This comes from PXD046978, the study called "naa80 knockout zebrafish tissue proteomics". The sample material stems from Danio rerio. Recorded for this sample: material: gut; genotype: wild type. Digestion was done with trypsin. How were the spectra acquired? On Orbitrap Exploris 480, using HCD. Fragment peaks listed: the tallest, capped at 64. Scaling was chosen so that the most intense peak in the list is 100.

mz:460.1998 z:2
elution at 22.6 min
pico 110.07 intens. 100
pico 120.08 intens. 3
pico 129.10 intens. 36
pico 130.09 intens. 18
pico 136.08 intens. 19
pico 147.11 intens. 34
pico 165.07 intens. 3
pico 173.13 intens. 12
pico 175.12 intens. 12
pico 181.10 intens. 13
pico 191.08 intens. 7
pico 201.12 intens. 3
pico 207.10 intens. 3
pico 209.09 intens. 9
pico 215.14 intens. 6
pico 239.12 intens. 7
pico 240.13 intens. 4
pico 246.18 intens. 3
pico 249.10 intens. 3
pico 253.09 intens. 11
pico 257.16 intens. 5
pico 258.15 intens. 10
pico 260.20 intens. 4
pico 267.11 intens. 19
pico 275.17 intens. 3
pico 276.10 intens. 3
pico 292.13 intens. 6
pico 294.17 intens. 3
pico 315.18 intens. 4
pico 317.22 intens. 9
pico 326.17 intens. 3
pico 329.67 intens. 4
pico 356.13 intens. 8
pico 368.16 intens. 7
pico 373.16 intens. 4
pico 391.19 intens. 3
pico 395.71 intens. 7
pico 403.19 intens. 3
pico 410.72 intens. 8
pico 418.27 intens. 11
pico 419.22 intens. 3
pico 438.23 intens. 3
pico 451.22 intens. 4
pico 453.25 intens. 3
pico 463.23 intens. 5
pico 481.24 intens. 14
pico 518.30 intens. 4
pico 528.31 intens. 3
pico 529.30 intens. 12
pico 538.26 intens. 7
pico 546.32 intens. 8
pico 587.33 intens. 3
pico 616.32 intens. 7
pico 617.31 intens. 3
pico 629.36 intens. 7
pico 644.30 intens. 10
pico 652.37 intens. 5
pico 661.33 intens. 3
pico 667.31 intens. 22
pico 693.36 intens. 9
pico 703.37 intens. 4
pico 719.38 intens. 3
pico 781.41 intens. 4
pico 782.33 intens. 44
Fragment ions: imm. H = 110.07, y6 = 782.33, y5 = 667.31, y1 = 175.12, b2 = 253.09, y4 = 538.26, y3 = 391.19, imm. F = 120.08
First choice: HDEFSER
Chance of being right: 0.95
Modifications: none | Matched intensity: 33% | Bonds covered: 5 of 6 | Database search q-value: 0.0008 | Species: Danio rerio | Precursor neutral mass: 918.385 Da